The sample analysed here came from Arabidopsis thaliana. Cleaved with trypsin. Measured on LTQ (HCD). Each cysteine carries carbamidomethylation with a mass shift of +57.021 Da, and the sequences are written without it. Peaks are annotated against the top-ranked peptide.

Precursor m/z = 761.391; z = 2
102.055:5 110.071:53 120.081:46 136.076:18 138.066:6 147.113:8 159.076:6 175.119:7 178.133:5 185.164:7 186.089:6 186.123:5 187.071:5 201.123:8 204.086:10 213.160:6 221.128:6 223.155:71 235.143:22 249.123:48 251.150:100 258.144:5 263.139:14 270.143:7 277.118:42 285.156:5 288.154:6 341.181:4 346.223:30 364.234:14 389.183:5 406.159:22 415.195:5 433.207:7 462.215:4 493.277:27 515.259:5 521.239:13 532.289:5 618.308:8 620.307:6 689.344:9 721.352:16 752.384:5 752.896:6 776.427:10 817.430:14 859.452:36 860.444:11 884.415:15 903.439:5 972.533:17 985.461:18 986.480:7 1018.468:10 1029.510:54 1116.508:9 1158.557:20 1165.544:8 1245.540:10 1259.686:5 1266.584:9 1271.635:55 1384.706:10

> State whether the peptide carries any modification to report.
No, none to report.

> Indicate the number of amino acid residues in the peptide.
The peptide is 13 residues long.

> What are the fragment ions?
y1 (175.119), y7 (817.430), y9 (1029.510), y9++ (515.259), y10 (1158.557), y11 (1271.635), b2 (251.150), b3 (364.234), b4 (493.277), b3-H2O (346.223), a2 (223.155), precursor-H2O++ (752.384), internal TV (201.123), immonium E (102.055), immonium H (110.071)

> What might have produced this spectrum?
HLLEPDTVQWAGR (99%)
Likely co-fragmented peptide: FEEMTYTVDQMK, charge 2, m/z 761.34; its peaks: y1 (147.113), b2 (277.118), b3 (406.159), y4 (521.239), y5 (620.307), y6 (721.352), y7 (884.415), y8 (985.461), y9 (1116.508), y10 (1245.540)